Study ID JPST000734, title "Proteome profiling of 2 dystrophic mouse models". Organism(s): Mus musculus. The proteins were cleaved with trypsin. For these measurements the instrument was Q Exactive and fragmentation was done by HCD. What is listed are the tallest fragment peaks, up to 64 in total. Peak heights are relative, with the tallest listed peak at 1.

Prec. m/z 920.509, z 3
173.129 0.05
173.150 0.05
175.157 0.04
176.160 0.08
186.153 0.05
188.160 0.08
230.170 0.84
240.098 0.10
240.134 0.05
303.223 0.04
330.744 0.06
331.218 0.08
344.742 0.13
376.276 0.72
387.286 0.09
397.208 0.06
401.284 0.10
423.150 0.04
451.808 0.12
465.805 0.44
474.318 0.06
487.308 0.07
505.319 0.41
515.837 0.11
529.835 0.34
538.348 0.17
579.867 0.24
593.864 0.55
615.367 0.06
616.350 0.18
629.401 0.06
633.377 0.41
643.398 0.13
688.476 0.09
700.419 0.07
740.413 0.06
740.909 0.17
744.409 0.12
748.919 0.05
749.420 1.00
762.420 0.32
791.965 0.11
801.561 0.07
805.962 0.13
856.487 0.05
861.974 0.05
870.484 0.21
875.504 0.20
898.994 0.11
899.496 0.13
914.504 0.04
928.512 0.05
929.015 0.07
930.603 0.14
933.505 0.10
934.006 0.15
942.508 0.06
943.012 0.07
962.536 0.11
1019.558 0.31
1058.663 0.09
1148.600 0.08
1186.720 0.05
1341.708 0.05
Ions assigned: none made
Possible identities: no confident match